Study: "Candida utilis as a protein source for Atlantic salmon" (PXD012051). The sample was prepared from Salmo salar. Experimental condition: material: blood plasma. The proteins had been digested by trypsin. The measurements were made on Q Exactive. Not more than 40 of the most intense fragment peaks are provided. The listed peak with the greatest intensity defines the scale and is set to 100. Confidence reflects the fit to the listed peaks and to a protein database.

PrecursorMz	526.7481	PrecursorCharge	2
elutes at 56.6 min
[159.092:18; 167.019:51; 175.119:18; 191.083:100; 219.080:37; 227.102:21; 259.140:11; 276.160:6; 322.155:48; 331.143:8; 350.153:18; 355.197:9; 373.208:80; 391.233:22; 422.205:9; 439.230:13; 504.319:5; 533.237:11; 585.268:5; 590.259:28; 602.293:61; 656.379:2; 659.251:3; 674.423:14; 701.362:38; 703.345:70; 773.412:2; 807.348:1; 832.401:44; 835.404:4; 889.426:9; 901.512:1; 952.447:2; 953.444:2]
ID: YWLGC(+57.02)PEK
Est. probability: 99%
Modifications: carbamidomethylation on C5; Theoretical neutral mass: 1051.4797 Da; Bond coverage: 6 of 7; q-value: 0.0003; Source protein: Vitronectin (LOC106581031, A0A1S3NSE7); Order taken from the database: E7-K8
Fragment assignments:
- 373.21: y3
- 703.35: y6
- 322.16: a2
- 590.26: y5
- 350.15: b2
- 159.09: immonium W
- 533.24: y4
- 889.43: y7
- 355.20: y3-18
- 331.14: internal LGC(+57.02)
- 276.16: y2